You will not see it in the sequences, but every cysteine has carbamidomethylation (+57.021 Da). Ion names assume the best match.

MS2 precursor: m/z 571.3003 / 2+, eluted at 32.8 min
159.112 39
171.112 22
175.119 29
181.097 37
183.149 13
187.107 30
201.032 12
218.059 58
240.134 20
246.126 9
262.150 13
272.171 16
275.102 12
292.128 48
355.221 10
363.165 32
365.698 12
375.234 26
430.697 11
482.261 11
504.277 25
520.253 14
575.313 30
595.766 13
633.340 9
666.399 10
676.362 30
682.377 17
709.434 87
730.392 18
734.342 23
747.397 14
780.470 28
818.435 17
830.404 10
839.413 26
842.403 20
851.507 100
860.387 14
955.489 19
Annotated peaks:
m/z 482.261: y4
m/z 682.377: y6
m/z 842.403: y7
m/z 955.489: y8
m/z 187.107: b2
m/z 159.112: a2
Candidate: SVLCTVAYTK [good, 90%]
Mods: only the fixed ones
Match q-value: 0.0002
Organism: Phaeodactylum tricornutum
Observed mass: 1140.586 Da
Apparently also in the isolation window: YQAAPQLVPR/2 at m/z 571.82, with y1 175.119, y2 272.171, b2 292.128, b3 363.165, y6 709.434, y7 780.470, y8 851.507

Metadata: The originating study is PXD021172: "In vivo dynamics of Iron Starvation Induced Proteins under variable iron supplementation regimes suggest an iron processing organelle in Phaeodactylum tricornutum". The sample was taken from Phaeodactylum tricornutum. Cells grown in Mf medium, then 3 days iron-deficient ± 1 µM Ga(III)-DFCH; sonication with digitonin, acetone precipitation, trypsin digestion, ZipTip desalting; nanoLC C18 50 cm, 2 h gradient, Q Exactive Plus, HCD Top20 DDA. Sample details: material: cells. Cleaved with trypsin. Tandem mass spectra were obtained on Q Exactive Plus.